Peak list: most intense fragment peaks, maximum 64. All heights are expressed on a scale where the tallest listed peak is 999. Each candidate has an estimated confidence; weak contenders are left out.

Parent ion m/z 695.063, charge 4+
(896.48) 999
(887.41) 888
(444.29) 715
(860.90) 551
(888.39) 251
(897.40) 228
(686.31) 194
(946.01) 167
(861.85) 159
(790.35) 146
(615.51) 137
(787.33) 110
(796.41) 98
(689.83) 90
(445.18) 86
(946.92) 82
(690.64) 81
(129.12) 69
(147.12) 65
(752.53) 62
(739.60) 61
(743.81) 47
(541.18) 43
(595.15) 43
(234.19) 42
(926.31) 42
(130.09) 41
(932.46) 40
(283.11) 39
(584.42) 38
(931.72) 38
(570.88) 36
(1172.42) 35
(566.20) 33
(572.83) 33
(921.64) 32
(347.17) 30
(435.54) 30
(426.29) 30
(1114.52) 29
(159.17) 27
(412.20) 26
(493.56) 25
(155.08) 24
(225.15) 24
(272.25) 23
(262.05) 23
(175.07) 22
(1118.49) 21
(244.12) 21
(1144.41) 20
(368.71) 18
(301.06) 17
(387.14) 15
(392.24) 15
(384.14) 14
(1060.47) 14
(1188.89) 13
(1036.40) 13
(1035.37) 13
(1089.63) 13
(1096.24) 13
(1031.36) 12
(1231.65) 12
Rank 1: SSDDSWGRGSHGTSSSEAVPGQEELSK (confident, 99%)
Modified residues: none
Elemental formula: C112H173N35O48
Calculated monoisotopic mass: 2776.2172 Da
Bonds covered: 11 of 26
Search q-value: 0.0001
Precursor neutral mass: 2776.223 Da
Residues whose order the peaks leave open: D3-S10, T13-S16, G21-E24, S26-K27
What each peak is: y2 234.19, y3 347.17, y7 790.35, y8 887.41, b2 175.07, b10 1035.37, b11 1172.42, b12²⁺ 615.51, b16²⁺ 796.41, b17²⁺ 860.90, b18²⁺ 896.48, b19²⁺ 946.01, y1-H2O 129.12, b15-H2O²⁺ 743.81, b16-H2O²⁺ 787.33, a3 262.05, b13³⁺ or y8²⁺ 444.29, Imm-W 159.17, y8 isotope 888.39

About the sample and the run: The sample was sourced from Mus musculus. Sample conditions: strain: Swiss; material: brain synaptic membrane fraction; time: postnatal day 15; extract: co-immunoprecipitation, on-bead tryptic digest. The digest was prepared with trypsin. Run on Orbitrap Fusion, fragmented with HCD. Fragment m/z values are accurate only to about 0.5.